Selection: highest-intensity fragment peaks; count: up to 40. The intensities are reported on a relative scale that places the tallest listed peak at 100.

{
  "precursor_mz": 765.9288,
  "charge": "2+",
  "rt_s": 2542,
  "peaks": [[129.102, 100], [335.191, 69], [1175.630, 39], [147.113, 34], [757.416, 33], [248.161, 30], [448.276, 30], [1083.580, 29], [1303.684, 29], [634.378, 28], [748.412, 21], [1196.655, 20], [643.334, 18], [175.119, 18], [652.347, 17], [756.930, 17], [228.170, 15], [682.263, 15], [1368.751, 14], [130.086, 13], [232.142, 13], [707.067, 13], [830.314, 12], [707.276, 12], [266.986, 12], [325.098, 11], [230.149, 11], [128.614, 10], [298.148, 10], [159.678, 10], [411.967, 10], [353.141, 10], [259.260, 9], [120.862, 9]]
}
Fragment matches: 147.11 = y(1) +K, 248.16 = y(2) +T, 335.19 = y(3) +S, 448.28 = y(4) +I, 634.38 = y(6) +SV, 1175.63 = y(11), 1303.68 = y(12) +Q, 652.35 = y(12)²⁺, 228.17 = b(2) +KV, 1083.58 = b(10), 1196.66 = b(11) +I, 129.10 = y(1)-H2O, 130.09 = y(1)-NH3, 230.15 = y(2)-H2O, 643.33 = y(12)-H2O²⁺, 756.93 = precursor-H2O²⁺, 757.42 = precursor-NH3²⁺
Ranking:
* KVQGNQELSVISTK (0.99)
Mods: none | Mass error: +1.1 ppm | Share of listed intensity explained: 72% | Bonds covered: 7 of 13 | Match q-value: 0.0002 | Organism: Marchantia polymorpha | Neutral mass: 1529.843 Da

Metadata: Taxonomy: Marchantia polymorpha. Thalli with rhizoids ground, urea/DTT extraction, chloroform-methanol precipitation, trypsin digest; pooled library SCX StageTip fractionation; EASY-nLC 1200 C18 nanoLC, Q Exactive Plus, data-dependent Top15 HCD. Experimental condition: run type: fraction series; material: thallus with rhizoids; pooled conditions: Tak-1, Tak-2, Mpfer-1, Mpmri-1; extract: strong cation exchange fractionation; fraction: SCX fraction 7. Proteolytic enzyme: trypsin. Spectra were recorded on Q Exactive Plus using HCD fragmentation.